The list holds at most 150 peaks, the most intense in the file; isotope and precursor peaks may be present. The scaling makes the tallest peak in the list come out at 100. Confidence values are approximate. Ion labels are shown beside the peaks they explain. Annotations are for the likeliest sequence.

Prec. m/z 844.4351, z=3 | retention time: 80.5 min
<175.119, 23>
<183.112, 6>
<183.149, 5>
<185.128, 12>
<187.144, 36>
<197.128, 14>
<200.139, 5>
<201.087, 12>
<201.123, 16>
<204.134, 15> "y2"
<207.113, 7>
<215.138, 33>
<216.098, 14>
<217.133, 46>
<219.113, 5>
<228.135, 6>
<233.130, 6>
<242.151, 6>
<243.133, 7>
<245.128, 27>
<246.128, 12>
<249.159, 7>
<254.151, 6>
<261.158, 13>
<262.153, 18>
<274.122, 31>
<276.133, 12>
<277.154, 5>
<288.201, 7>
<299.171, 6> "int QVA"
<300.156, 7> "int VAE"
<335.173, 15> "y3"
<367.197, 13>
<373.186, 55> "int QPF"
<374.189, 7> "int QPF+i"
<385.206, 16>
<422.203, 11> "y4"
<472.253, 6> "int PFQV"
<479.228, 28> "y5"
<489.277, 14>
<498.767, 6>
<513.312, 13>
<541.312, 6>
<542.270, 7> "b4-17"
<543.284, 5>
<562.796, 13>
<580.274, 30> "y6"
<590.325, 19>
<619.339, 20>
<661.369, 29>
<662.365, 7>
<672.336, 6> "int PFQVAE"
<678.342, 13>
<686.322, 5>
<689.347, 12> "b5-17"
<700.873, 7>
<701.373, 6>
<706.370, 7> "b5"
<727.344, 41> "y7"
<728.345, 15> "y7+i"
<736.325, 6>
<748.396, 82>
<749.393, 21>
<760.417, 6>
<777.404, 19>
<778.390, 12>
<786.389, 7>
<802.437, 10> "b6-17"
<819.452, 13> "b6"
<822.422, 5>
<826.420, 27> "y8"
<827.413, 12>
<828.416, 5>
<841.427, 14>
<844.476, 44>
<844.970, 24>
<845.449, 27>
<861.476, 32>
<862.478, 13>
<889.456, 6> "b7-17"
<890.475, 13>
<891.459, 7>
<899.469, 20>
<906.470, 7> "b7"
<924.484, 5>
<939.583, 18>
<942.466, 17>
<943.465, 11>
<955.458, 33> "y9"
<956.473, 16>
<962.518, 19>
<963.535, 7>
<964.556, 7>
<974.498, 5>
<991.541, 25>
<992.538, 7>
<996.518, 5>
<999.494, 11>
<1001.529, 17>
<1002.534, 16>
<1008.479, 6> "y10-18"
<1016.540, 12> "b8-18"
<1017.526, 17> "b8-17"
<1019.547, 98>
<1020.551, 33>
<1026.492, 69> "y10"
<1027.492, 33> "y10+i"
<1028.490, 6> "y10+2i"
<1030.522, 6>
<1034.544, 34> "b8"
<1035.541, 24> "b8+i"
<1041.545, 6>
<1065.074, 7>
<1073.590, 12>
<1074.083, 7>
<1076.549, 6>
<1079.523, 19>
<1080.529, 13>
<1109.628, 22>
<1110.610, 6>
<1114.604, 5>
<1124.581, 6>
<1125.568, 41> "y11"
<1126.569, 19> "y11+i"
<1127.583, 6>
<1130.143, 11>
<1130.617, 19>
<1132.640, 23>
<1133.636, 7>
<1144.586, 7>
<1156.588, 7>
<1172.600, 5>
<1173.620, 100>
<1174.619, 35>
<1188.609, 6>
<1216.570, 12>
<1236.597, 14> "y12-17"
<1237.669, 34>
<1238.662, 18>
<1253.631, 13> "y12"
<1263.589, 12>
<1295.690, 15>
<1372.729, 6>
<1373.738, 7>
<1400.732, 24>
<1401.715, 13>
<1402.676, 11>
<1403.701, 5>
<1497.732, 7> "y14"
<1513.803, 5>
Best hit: KMQK(carb)FLSQPFQVAEVFTGSMGK
Estimated confidence: toss-up, 50%
Runners-up: K(carb)MQKFLSQPFQVAEVFTGSMGK - long shot, 35%
These differ only in where the modification sits.
Taxon: Dreissena polymorpha

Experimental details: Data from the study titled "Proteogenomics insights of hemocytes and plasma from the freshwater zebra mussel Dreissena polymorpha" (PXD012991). Species sampled: Dreissena polymorpha. Digestion enzyme: trypsin. Data were collected on Q Exactive.